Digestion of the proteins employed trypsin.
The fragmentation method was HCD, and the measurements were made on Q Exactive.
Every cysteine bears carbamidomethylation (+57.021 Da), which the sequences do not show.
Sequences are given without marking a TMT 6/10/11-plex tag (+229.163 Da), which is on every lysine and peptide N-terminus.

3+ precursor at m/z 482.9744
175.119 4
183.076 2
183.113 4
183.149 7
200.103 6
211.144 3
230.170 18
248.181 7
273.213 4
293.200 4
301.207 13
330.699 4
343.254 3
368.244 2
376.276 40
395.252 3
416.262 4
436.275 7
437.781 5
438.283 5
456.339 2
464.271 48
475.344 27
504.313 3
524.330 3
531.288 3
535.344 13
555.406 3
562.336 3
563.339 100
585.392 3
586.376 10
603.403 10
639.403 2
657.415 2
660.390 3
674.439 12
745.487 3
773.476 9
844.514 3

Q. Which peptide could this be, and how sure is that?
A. AYVPIAQVK
Assignment confidence: 0.99

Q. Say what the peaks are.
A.
183.149 internal PI-CO
200.103 internal AQ
211.144 internal PI
230.170 intact tag
273.213 a1
301.207 b1
376.276 y1
436.275 a2
464.271 b2
475.344 y2
535.344 a3
563.339 b3
585.392 y3-H2O
586.376 y3-NH3
603.403 y3
657.415 y4-NH3
660.390 b4
674.439 y4
773.476 b5
844.514 b6

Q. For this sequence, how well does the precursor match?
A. +0.1 ppm, based on a calculated m/z of 482.9743.

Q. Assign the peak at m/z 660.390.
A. m/z 660.390, ion b4, the first 4 residues (AYVP), charge 1+.

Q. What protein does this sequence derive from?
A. Transmembrane glycoprotein NMB (GPNMB, Q14956), residues 219 to 227.

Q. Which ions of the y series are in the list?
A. y1, y2, y3 and y4.